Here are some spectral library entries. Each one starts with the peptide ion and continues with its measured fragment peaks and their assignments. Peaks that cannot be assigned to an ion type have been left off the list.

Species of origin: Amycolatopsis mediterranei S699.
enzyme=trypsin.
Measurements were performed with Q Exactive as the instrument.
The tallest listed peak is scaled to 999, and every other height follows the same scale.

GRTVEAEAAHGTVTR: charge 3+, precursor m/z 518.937
mass 533.302; ab 999; annotation y5,
mass 110.071; ab 913; annotation immonium H,
mass 885.444; ab 748; annotation b9,
mass 335.684; ab 714; annotation y6++,
mass 743.371; ab 408; annotation b7,
mass 670.366; ab 382; annotation y6,
mass 175.119; ab 379; annotation y1,
mass 814.403; ab 267; annotation b8,
mass 857.447; ab 259; annotation a9,
mass 512.933; ab 153; annotation parent-H2O+++,
mass 741.402; ab 145; annotation y7,
mass 614.322; ab 137; annotation b6,
mass 476.285; ab 128; annotation y4,
mass 543.290; ab 86; annotation b5,
mass 434.227; ab 83; annotation b9-H2O++,
mass 158.092; ab 66; annotation b3++,
mass 511.758; ab 62; annotation b10++,
mass 867.433; ab 57; annotation b9-H2O,
mass 201.124; ab 55; annotation internal TV,
mass 458.274; ab 54; annotation y4-H2O,
mass 372.187; ab 52; annotation b7++
Chance of being right: 99%

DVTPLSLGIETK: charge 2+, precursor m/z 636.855
mass 187.107; ab 999; annotation a2,
mass 957.559; ab 775; annotation y9,
mass 215.102; ab 756; annotation b2,
mass 747.423; ab 662; annotation y7,
mass 479.283; ab 350; annotation y9++,
mass 183.148; ab 305; annotation internal PL-CO,
mass 316.149; ab 229; annotation b3,
mass 547.305; ab 225; annotation y5,
mass 860.504; ab 222; annotation y8,
mass 248.160; ab 205; annotation y2,
mass 660.386; ab 170; annotation y6,
mass 211.143; ab 148; annotation internal PL,
mass 529.806; ab 144; annotation y10++,
mass 129.102; ab 141; annotation y1-H2O,
mass 1058.606; ab 132; annotation y10,
mass 377.202; ab 121; annotation y3,
mass 147.112; ab 119; annotation y1,
mass 171.112; ab 107; annotation internal LG,
mass 201.123; ab 105; annotation internal VT,
mass 298.176; ab 79; annotation internal VTP,
mass 359.193; ab 75; annotation y3-H2O,
mass 199.107; ab 74; annotation internal TP,
mass 520.800; ab 47; annotation y10-H2O++,
mass 215.138; ab 44; annotation internal IE-CO,
mass 243.133; ab 43; annotation internal IE,
mass 130.086; ab 43; annotation y1-NH3
Chance of being right: 99%

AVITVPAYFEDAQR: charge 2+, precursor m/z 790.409
mass 1096.505; ab 999; annotation y9,
mass 367.234; ab 390; annotation b4-H2O,
mass 171.113; ab 147; annotation b2,
mass 385.244; ab 130; annotation b4,
mass 466.301; ab 84; annotation b5-H2O,
mass 143.117; ab 84; annotation a2,
mass 374.213; ab 77; annotation y3,
mass 1296.600; ab 69; annotation y11,
mass 197.128; ab 63; annotation internal VP,
mass 284.195; ab 57; annotation b3,
mass 215.139; ab 57; annotation internal IT,
mass 548.752; ab 56; annotation y9++,
mass 928.404; ab 49; annotation y7,
mass 175.119; ab 31; annotation y1,
mass 765.354; ab 26; annotation y6,
mass 169.096; ab 25; annotation internal PA,
mass 120.081; ab 24; annotation immonium F,
mass 1079.496; ab 22; annotation y9-NH3,
mass 999.439; ab 22; annotation y8,
mass 268.164; ab 20; annotation internal VPA,
mass 1195.567; ab 18; annotation y10
Chance of being right: 99%